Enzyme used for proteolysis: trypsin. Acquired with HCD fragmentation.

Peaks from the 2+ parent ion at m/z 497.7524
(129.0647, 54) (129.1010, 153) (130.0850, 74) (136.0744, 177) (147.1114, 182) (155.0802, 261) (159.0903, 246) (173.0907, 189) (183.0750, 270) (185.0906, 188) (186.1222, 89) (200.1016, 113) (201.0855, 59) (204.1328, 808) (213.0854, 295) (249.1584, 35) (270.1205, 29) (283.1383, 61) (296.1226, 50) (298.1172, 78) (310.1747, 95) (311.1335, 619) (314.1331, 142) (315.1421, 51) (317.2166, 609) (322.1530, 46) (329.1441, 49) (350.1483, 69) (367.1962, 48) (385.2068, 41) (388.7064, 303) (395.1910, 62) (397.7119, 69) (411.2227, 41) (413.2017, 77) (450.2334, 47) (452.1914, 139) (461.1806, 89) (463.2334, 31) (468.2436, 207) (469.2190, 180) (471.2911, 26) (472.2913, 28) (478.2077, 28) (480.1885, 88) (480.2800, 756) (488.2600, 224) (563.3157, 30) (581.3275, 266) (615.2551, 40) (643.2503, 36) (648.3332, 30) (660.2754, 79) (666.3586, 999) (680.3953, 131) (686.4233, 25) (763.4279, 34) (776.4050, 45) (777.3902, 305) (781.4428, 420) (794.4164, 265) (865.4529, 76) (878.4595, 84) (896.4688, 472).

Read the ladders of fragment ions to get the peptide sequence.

For precursor m/z 497.7524 and charge 2+: neutral mass 993.490 Da.

From the C-terminus, the y series, with water plus one proton (19.018) as its origin:
y1 147.1114: +128.0936 = K
y2 204.1328: +57.0214 = G
y3 317.2166: +113.0838 = L/I
y4 480.2800: +163.0634 = Y
y5 666.3586: +186.0786 = W
y6 794.4164: +128.0578 = Q
y7 865.4529: +71.0365 = A
Difference between MH+ and the last y ion: 129.04 = E

The b ions, taken from the N-terminus, build up from a proton (1.007):
b2 201.0855: +200.0782 = a gap that fits A + E (order open)
b3 329.1441: +128.0586 = Q

The matched peptide reads EAQWYLGK and has a calculated mass of 993.492 Da. These steps cannot tell L from I.

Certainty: 99%
Identified fragments: 129.1010 y1-H2O | 130.0850 y1-NH3 | 136.0744 immonium Y | 147.1114 y1 | 159.0903 immonium W | 173.0907 a2 | 183.0750 b2-H2O | 186.1222 y2-H2O | 200.1016 internal AQ | 201.0855 b2 | 204.1328 y2 | 311.1335 b3-H2O | 315.1421 internal QW | 317.2166 y3 | 322.1530 internal WY-CO | 329.1441 b3 | 350.1483 internal WY | 397.7119 y6++ | 463.2334 internal WYL | 478.2077 internal QWY | 480.2800 y4 | 660.2754 b5-H2O | 666.3586 y5 | 777.3902 y6-NH3 | 794.4164 y6 | 865.4529 y7